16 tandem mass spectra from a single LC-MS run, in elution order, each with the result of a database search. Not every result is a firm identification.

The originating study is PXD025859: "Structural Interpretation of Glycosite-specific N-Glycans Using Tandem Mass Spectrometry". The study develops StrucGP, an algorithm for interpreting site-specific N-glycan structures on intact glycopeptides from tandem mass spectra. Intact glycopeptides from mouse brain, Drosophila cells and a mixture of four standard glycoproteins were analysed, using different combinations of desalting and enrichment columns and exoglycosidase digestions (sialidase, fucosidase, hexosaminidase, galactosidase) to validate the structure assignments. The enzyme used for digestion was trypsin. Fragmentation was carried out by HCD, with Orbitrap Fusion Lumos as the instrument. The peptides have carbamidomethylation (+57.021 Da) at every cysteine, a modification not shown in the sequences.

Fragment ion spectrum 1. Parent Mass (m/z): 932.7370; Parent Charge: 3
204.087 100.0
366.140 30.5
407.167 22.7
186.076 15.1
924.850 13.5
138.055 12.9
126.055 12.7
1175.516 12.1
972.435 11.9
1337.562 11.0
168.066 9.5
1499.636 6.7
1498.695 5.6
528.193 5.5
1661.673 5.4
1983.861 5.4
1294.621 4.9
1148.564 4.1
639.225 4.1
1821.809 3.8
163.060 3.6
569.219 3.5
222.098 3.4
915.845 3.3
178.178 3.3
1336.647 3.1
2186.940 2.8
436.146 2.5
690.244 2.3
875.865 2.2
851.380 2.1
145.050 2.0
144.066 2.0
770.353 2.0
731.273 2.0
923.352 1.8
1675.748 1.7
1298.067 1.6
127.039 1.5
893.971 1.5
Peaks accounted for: nothing assigned
Sequence: no confident match

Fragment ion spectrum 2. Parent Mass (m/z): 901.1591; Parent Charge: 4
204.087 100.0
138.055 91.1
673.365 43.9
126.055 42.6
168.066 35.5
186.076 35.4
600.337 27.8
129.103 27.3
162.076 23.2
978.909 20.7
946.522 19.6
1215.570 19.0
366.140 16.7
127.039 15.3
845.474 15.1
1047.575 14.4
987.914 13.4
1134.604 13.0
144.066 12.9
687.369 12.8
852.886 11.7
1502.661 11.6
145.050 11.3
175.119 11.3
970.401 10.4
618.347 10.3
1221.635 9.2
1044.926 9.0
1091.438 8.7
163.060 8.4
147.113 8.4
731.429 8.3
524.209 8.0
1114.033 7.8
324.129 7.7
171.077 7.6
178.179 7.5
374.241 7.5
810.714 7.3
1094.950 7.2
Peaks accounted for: 129.103 [y1-H2O] | 147.113 [y1] | 366.140 [b6-NH3^2+] | 524.209 [b4] | 600.337 [y5-H2O] | 618.347 [y5] | 731.429 [y6] | 845.474 [y7] | 946.522 [y8] | 978.909 [b18-H2O^2+] | 987.914 [b18^2+] | 1044.926 [b19-NH3^2+] | 1047.575 [y9] | 1091.438 [b9] | 1094.950 [b20-H2O^2+] | 1134.604 [y10] | 1221.635 [y11]
Sequence: EQ(deam)HQHSDLDSNQTHSAGTMTSSSSTTNIDDLKK, 0.45; else EQHQ(deam)HSDLDSNQTHSAGTMTSSSSTTNIDDLKK, 0.40
Protein: Cytoskeleton-associated protein 5 (Ckap5, A2AGT5)

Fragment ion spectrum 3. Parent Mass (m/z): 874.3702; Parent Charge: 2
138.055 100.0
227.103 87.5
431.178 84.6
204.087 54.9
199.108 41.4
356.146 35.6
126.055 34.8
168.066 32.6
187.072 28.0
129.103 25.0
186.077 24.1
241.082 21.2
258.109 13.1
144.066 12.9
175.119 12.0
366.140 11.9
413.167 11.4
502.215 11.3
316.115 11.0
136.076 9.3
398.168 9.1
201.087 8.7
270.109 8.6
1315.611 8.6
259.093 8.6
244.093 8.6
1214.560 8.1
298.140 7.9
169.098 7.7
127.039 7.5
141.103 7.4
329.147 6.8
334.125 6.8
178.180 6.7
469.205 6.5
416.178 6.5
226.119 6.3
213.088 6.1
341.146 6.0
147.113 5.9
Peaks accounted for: 187.072 [y2-H2O] | 244.093 [int(ADG)] | 258.109 [b3] | 298.140 [int(APE)] | 316.115 [y3-H2O] | 329.147 [b4] | 334.125 [y3] | 356.146 [int(PEE)] | 398.168 [b5-H2O] | 413.167 [y4-H2O] | 416.178 [b5] | 431.178 [y4] | 469.205 [b6-H2O] | 502.215 [y5]
Sequence: AGEASAESTGAADGAAPEEG, 0.90
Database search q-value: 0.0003
Protein: Brain acid soluble protein 1 (Basp1, Q91XV3)
Order taken from the database: A1-E3, A6-A15, E18-G20

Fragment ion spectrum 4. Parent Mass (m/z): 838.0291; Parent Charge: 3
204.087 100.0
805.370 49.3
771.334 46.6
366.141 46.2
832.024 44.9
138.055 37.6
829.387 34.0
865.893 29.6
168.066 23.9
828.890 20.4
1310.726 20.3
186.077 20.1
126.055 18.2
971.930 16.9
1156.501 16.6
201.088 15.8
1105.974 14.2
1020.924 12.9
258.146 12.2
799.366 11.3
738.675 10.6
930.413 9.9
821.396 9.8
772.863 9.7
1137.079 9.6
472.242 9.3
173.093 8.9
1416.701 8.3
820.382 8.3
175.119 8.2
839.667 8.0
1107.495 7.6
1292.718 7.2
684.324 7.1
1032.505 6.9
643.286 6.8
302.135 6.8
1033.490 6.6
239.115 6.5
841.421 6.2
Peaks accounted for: 173.093 [a2] | 201.088 [b2] | 302.135 [b3] | 472.242 [b5] | 684.324 [b7-H3PO4] | 771.334 [y21^3+] | 772.863 [y14^2+] | 805.370 [precursor-H3PO4^3+] | 832.024 [precursor-H2O^3+] | 865.893 [y16^2+] | 930.413 [y17^2+] | 971.930 [y18-H3PO4^2+] | 1020.924 [y18^2+] | 1105.974 [y20^2+] | 1156.501 [y21^2+]
Sequence: AETGLT(ph)EGEGEGEEEKEPENLGK, 0.90
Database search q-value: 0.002
Order taken from the database: A1-E2, G4-L5, G8-E9, G10-K23

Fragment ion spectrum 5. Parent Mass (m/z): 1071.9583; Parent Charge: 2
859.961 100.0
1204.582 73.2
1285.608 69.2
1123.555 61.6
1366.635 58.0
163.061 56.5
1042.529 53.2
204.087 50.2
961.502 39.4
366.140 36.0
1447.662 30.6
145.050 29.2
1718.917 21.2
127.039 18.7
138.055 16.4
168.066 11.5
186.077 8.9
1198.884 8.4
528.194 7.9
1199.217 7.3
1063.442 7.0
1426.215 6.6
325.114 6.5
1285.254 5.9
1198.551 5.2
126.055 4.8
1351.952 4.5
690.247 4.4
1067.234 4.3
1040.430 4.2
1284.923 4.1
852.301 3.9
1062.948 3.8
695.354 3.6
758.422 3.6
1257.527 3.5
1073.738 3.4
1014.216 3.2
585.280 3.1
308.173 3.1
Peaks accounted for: 308.173 [b3] | 585.280 [b5] | 1062.948 [precursor-H2O^2+] | 1063.442 [precursor-NH3^2+] | 1257.527 [y12]
Sequence: GHINYWDSETGENDSFSGK, 0.30

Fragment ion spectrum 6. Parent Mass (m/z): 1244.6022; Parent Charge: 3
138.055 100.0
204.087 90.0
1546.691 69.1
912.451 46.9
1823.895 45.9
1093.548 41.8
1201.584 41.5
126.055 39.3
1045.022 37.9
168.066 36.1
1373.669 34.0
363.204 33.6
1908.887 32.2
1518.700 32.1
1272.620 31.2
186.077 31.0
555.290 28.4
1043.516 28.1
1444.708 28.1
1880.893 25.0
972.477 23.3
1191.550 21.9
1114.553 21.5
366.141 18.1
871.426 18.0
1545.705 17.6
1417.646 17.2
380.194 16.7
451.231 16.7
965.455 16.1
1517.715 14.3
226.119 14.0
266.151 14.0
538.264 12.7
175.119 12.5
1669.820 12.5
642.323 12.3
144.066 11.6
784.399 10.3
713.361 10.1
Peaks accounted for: nothing assigned
Sequence: no reliable match

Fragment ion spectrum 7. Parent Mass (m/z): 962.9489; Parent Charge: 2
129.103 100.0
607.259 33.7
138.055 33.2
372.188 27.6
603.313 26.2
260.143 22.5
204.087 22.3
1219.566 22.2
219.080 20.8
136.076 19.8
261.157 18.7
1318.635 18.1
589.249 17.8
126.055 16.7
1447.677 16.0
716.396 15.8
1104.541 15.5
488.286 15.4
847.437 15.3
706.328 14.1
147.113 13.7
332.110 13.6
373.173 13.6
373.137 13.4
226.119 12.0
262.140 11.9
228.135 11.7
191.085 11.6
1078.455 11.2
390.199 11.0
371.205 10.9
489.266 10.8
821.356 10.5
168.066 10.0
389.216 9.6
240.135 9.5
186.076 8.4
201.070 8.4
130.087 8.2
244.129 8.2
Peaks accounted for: 129.103 [y1-H2O] | 130.087 [y1-NH3] | 147.113 [y1] | 191.085 [a2] | 201.070 [b2-H2O] | 219.080 [b2] | 228.135 [int(VQ)] | 244.129 [y2-NH3] | 260.143 [int(MK)] | 261.157 [y2] | 332.110 [b3-H2O] | 371.205 [y3-H2O] | 372.188 [y3-NH3] | 373.137 [int(DEQ)] | 389.216 [y3] | 488.286 [y4] | 589.249 [b5-H2O] | 603.313 [y5] | 607.259 [b5] | 706.328 [b6] | 716.396 [y6] | 821.356 [b7] | 847.437 [y7] | 1078.455 [b9] | 1104.541 [y9] | 1219.566 [y10] | 1318.635 [y11] | 1447.677 [y12]
Sequence: MSMKEVDEQMLN(deam)VQNK, 0.40; else MSMKEVDEQMLNVQN(deam)K, 0.35; else MSMKEVDEQMLNVQ(deam)NK, 0.25

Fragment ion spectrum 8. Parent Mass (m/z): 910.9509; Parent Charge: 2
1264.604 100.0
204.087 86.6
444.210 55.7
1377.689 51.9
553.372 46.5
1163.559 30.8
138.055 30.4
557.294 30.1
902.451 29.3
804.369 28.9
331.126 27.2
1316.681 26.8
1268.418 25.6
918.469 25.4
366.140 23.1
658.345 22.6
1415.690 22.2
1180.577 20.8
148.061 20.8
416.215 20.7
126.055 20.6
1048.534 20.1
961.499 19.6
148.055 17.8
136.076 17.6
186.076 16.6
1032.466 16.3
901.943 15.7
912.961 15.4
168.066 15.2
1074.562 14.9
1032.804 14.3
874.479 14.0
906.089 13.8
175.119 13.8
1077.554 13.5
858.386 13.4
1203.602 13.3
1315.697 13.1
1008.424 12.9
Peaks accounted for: 175.119 [y1] | 331.126 [b3] | 416.215 [a4] | 444.210 [b4] | 557.294 [b5] | 658.345 [b6] | 901.943 [precursor-H2O^2+] | 902.451 [precursor-H2O^2+ 13C] | 961.499 [y9] | 1048.534 [y10] | 1163.559 [y11] | 1264.604 [y12] | 1377.689 [y13]
Sequence: SQ(deam)NIITDSSSLN(deam)AEAIR, 0.80; else SQN(deam)IITDSSSLN(deam)AEAIR, 0.15
Protein: Spectrin beta chain, non-erythrocytic 1 (Sptbn1, Q62261)

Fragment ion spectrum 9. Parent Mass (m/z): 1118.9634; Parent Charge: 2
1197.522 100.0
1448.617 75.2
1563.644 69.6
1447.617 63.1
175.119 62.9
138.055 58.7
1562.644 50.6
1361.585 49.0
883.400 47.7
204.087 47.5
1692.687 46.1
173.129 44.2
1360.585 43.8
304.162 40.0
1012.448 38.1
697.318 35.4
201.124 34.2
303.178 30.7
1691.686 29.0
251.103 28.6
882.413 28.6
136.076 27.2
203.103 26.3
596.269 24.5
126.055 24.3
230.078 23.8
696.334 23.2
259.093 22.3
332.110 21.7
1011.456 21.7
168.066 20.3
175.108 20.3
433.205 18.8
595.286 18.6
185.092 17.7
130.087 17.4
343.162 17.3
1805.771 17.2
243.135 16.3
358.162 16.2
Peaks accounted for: 136.076 [imm Y] | 175.108 [a2] | 175.119 [y1] | 185.092 [b2-H2O] | 203.103 [b2] | 243.135 [int(LE)] | 251.103 [int(SY)] | 259.093 [int(EQ(deam))] | 304.162 [y2] | 332.110 [int(TN(deam)D)] | 358.162 [int(DLE)] | 433.205 [y3] | 596.269 [y4] | 697.318 [y5] | 883.400 [y6] | 1012.448 [y7] | 1197.522 [y9] | 1360.585 [y10] | 1361.585 [y10 13C] | 1447.617 [y11] | 1448.617 [y11 13C] | 1562.644 [y12] | 1563.644 [y12 13C] | 1691.686 [y13] | 1692.687 [y13 13C]
Sequence: TTN(deam)DLEDSYGQEWTYEQ(deam)R, 0.85
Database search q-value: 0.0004
Protein: Sodium/potassium-transporting ATPase subunit alpha-2 (Atp1a2, Q6PIE5)
Order taken from the database: N3-L5, G10-Q11

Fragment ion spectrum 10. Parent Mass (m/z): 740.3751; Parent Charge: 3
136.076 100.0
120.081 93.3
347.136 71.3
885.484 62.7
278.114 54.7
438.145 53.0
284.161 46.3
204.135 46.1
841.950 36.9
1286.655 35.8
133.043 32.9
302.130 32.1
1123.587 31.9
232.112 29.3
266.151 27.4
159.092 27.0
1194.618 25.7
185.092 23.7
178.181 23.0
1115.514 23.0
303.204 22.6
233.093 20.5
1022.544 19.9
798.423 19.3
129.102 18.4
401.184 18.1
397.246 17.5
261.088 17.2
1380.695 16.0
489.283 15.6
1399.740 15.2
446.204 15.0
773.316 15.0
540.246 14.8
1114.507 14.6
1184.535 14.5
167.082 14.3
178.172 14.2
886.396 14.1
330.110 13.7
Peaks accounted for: 129.102 [y1-H2O] | 133.043 [imm C(cam)] | 136.076 [imm Y] | 159.092 [imm W] | 167.082 [int(PS-H2O)] | 185.092 [int(PS)] | 204.135 [y2] | 261.088 [b2-NH3] | 266.151 [int(VPS-H2O)] | 278.114 [b2] | 284.161 [int(VPS)] | 303.204 [y3] | 397.246 [int(PSVI)] | 438.145 [b3] | 489.283 [y4] | 841.950 [y15^2+] | 885.484 [y8] | 1022.544 [y9] | 1123.587 [y10] | 1286.655 [y11] | 1399.740 [y12]
Sequence: YNCVPSVIYTHPEVAWVGK, 0.99
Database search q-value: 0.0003
Order taken from the database: Y1-N2, P5-V7, P12-A15, G18-K19

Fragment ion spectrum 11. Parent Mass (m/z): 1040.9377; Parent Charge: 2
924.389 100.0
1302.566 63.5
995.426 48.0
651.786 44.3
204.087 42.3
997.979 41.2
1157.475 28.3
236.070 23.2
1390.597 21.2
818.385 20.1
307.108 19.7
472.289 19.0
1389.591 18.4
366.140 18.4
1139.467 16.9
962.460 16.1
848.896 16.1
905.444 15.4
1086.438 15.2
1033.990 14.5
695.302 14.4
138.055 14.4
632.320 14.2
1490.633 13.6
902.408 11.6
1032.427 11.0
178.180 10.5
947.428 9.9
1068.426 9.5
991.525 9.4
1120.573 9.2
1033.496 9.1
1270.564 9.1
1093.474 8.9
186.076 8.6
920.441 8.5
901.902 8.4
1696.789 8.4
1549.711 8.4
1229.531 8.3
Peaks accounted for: 236.070 [y2] | 307.108 [y3] | 924.389 [y9] | 995.426 [y10] | 1032.427 [precursor-NH3^2+] | 1068.426 [b9-H2O] | 1086.438 [b9] | 1139.467 [b10-H2O] | 1157.475 [b10] | 1229.531 [y12]
Sequence: SSWVMTCAYAPSGNYVACG, 0.90
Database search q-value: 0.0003
Order taken from the database: S1-C7, A8-Y9, P11-V16, C18-G19

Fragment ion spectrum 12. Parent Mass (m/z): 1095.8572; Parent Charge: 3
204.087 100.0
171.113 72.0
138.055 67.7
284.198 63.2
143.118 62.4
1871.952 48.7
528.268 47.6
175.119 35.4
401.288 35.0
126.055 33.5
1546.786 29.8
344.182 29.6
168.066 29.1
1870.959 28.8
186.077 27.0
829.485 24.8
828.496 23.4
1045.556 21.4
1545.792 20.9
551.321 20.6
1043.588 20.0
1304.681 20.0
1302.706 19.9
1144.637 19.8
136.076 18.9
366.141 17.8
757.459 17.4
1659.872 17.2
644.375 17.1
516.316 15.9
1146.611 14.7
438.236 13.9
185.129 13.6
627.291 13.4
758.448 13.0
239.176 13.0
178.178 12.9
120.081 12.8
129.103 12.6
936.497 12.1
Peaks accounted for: 143.118 [a2] | 171.113 [b2] | 175.119 [y1] | 185.129 [int(LA)] | 284.198 [b3] | 401.288 [y3] | 516.316 [y4] | 758.448 [y6] | 829.485 [y7] | 1045.556 [y9] | 1146.611 [y10] | 1304.681 [y12] | 1546.786 [y15] | 1659.872 [y16] | 1871.952 [y18]
Sequence: AVLASMDNENMHTPDIGGQGTTSQ(deam)AIQ(deam)DIIR, 0.75; else AVLASMDNEN(deam)MHTPDIGGQ(deam)GTTSQAIQDIIR, 0.05; else AVLASMDN(deam)ENMHTPDIGGQ(deam)GTTSQAIQDIIR, 0.05
Protein: Isocitrate dehydrogenase [NAD] subunit gamma 1, mitochondrial (Idh3g, P70404)

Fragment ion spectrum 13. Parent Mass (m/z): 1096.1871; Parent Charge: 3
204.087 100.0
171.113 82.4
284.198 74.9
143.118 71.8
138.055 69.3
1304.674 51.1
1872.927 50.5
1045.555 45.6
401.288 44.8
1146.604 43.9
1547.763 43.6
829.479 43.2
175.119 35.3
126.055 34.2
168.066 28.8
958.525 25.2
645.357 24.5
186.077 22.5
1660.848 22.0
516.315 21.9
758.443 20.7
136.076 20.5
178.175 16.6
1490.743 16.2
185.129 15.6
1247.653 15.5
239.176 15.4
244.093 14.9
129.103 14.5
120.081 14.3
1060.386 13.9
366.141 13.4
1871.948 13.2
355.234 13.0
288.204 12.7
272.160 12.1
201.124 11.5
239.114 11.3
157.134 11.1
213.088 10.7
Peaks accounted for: 143.118 [a2] | 157.134 [int(LA-CO)] | 171.113 [b2] | 175.119 [y1] | 185.129 [int(LA)] | 213.088 [int(PD)] | 239.114 [int(HT)] | 244.093 [int(NE)] | 272.160 [int(LAS)] | 284.198 [b3] | 288.204 [y2] | 355.234 [b4] | 401.288 [y3] | 516.315 [y4] | 645.357 [y5] | 758.443 [y6] | 829.479 [y7] | 958.525 [y8] | 1045.555 [y9] | 1146.604 [y10] | 1247.653 [y11] | 1304.674 [y12] | 1490.743 [y14] | 1547.763 [y15] | 1660.848 [y16] | 1872.927 [y18]
Sequence: AVLASMDNENMHTPDIGGQ(deam)GTTSEAIQ(deam)DIIR, 0.95
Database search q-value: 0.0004
Protein: Isocitrate dehydrogenase [NAD] subunit gamma, mitochondrial (IDH3G, Q58CP0)
Order taken from the database: A1-V2, S5-T13, P14-D15, G18-Q19

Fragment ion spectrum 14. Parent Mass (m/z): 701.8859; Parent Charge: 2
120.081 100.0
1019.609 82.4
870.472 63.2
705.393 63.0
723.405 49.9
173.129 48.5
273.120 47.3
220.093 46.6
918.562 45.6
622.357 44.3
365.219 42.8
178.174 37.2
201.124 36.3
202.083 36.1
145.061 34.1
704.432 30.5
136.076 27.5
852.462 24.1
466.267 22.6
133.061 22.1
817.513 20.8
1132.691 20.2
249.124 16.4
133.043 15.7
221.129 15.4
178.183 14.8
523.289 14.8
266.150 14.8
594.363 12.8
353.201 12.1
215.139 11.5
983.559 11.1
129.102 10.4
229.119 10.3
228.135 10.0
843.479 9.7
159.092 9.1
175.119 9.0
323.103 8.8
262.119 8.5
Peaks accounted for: 120.081 [imm F] | 133.061 [y2] | 173.129 [a2] | 201.124 [b2] | 202.083 [y3-H2O] | 220.093 [y3] | 266.150 [int(PPA)] | 365.219 [int(VPPA)] | 466.267 [b5] | 523.289 [int(PPAVTG)] | 705.393 [b8-H2O] | 723.405 [b8]
Sequence: TVPPAVTGVTFLSGG, 0.90
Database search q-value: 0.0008
Protein: Fructose-bisphosphate aldolase A (Aldoa, P05064)
Order taken from the database: T1-V2, P3-A5, V6-G8, V9-L12

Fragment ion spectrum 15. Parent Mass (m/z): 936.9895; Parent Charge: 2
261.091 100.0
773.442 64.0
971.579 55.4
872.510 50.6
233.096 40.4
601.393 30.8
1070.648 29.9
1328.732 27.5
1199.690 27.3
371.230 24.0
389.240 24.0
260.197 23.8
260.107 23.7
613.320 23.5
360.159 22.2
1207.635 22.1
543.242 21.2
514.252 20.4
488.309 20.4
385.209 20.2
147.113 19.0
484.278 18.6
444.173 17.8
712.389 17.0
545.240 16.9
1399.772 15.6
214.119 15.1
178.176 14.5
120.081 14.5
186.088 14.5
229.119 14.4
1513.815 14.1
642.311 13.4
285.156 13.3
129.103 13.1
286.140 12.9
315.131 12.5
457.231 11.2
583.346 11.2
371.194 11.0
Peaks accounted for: 129.103 [y1-H2O] | 147.113 [y1] | 186.088 [int(NA)] | 214.119 [int(VN)] | 229.119 [int(Q(deam)V)] | 233.096 [a2] | 260.197 [y2] | 261.091 [b2] | 285.156 [int(VNA)] | 286.140 [int(GDL)] | 315.131 [int(NAE)] | 360.159 [b3] | 371.194 [int(VVGD)] | 371.230 [y3-H2O] | 385.209 [int(VGDL)] | 389.240 [y3] | 444.173 [int(NAEE)] | 457.231 [int(EEVV)] | 488.309 [y4] | 545.240 [b5] | 601.393 [y5] | 773.442 [y7] | 872.510 [y8] | 971.579 [y9] | 1070.648 [y10] | 1199.690 [y11] | 1328.732 [y12] | 1399.772 [y13] | 1513.815 [y14]
Sequence: MQ(deam)VNAEEVVVGDLVEIK, 0.98
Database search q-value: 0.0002
Order taken from the database: M1-Q2, G11-D12

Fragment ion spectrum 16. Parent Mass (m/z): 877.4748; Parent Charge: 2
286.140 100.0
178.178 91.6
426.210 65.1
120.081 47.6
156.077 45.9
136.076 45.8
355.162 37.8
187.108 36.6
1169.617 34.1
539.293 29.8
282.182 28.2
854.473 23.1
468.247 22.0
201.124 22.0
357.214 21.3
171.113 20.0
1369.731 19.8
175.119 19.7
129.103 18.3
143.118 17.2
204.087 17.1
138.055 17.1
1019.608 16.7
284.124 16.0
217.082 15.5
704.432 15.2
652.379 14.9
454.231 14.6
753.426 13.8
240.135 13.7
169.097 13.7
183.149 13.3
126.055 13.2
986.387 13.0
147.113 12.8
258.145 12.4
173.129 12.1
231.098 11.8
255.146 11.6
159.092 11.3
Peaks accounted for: 143.118 [a2] | 156.077 [y1] | 169.097 [int(VS-H2O)] | 171.113 [b2] | 173.129 [int(SI-CO)] | 187.108 [int(VS)] | 201.124 [int(SI)] | 217.082 [int(SE)] | 255.146 [y2] | 258.145 [a3] | 286.140 [b3] | 426.210 [y4] | 454.231 [b5-H2O] | 539.293 [y5] | 652.379 [y6] | 753.426 [y7] | 854.473 [y8] | 1169.617 [y11] | 1369.731 [y13]
Sequence: VADVSISEVTTLLGNVH, 0.99
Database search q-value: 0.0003
Protein: Microtubule-associated protein 2 (Map2, P20357)
Order taken from the database: V1-A2, S5-I6, S7-V9, G14-N15